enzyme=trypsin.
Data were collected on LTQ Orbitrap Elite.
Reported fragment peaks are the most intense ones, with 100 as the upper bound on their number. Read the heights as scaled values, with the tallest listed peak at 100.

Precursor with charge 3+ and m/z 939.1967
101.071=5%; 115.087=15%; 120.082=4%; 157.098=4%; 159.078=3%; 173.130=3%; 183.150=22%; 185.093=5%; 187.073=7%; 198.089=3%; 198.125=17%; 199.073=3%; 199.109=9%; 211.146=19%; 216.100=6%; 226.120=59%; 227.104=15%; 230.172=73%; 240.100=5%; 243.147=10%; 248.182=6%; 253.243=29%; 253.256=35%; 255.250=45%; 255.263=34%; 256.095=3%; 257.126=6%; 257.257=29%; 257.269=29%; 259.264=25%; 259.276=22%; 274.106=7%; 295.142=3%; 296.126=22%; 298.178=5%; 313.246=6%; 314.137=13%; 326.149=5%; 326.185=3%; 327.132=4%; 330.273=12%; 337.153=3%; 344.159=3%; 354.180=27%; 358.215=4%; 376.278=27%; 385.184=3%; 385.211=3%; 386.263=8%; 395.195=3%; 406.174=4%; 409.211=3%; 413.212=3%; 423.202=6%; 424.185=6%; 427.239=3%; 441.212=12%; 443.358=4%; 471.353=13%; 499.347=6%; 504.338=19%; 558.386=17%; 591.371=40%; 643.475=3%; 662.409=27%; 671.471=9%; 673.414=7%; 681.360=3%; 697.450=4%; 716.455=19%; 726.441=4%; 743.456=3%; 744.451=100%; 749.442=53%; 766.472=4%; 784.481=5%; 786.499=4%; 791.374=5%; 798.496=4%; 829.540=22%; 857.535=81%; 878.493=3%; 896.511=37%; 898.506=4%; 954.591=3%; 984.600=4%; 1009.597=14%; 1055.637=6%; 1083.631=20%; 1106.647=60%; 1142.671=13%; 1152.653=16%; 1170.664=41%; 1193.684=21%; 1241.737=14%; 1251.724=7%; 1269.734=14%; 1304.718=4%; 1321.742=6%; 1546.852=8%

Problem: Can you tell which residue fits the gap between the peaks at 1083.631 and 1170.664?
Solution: The gap equals 87.033 and corresponds to serine (S), which has a residue mass of 87.032.

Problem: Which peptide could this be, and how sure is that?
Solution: ADSIK[TMT6plex]LPESVPQQSPLFSASQK[TMT6plex] (prob. 99%)

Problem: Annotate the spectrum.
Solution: 376.28: y1; 504.34: y2; 591.37: y3; 662.41: y4; 749.44: y5; 896.51: y6; 1009.60: y7; 1106.65: y8; 1193.68: y9; 1321.74: y10; 1546.85: y12; 187.07: b2; 274.11: b3; 744.45: b5; 857.54: b6; 954.59: b7; 1083.63: b8; 1170.66: b9; 1269.73: b10; 878.49: y6-H2O; 1304.72: y10-NH3; 256.10: b3-H2O; 726.44: b5-H2O; 1152.65: b9-H2O; 1251.72: b10-H2O; 159.08: a2; 716.46: a5; 829.54: a6; 1055.64: a8; 1142.67: a9; 1241.74: a10; 157.10: int(SP-CO); 183.15: int(LP-CO); 185.09: int(SP); 198.09: int(QS-H2O); 198.13: int(PQ-CO); 199.11: int(PE-CO); 211.15: int(LP); 216.10: int(QS); 226.12: int(PQ); 227.10: int(PE); 257.13: int(QQ); 296.13: int(PES-H2O); 298.18: int(SPL); 314.14: int(PES); 326.15: int(QQS-H2O); 344.16: int(QQS); 354.18: int(PQQ); 358.22: int(PLF); 441.21: int(PQQS); 443.36: int(IK[TMT6plex]-CO); 471.35: int(IK[TMT6plex]); 558.39: int(SIK[TMT6plex]); 671.47: int(SIK[TMT6plex]L); 673.41: int(DSIK[TMT6plex]); 697.45: int(K[TMT6plex]LPE); 101.07: imm. Q; 120.08: imm. F; 230.17: whole tag

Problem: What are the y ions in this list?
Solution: y1, y2, y3, y4, y5, y6, y7, y8, y9, y10 and y12.

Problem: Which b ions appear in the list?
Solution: b2, b3, b5, b6, b7, b8, b9 and b10.

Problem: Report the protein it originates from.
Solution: Vitellogenin (MGAL_10B083961, A0A8B6F3S5), residues 2232 to 2253.

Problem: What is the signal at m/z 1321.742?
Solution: mz=1321.742; ion=y10; description=the last 10 residues (QSPLFSASQK), charge 1+